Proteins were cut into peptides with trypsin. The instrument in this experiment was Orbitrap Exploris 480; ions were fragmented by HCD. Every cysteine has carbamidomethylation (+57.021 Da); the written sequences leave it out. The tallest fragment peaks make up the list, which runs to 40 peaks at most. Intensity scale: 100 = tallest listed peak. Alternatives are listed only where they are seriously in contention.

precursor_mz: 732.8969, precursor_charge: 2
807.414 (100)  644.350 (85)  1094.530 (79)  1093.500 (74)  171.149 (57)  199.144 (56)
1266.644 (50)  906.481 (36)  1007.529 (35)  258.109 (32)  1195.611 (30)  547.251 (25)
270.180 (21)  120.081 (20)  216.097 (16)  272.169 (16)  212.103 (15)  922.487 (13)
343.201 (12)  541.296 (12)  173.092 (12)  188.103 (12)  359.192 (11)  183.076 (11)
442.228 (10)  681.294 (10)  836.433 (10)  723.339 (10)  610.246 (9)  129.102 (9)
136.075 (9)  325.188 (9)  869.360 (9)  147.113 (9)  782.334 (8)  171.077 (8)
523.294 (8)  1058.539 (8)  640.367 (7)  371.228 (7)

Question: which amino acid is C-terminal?
R (arginine).

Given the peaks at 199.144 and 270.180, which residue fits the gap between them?
With a residue mass of 71.037, alanine (A) matches the gap of 71.036.

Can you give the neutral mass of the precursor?
Multiplying (m/z − 1.00728) by 2 gives a neutral mass of 1463.779 Da.

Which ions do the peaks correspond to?
immonium F (120.081), immonium Y (136.075), a2 (171.149), int(AT) (173.092), b2 (199.144), b3 (270.180), y2 (272.169), int(VATS) (359.192), b4 (371.228), b6-H2O (541.296), b7-H2O (640.367), y5 (644.350), y6 (807.414), y7 (906.481), y8 (1007.529), y10 (1195.611), y11 (1266.644)

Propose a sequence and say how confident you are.
VVATSTVYPFQPR (prob. 0.99)

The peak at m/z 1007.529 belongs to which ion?
m/z 1007.529 = y8; the last 8 residues (TVYPFQPR), charge 1+.

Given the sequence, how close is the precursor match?
The m/z should be 732.8959 in theory, so the error is +1.4 ppm.

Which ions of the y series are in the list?
y2, y5, y6, y7, y8, y10 and y11.

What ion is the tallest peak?
That peak, m/z 807.414, is y6: the last 6 residues (YPFQPR), charge 1+.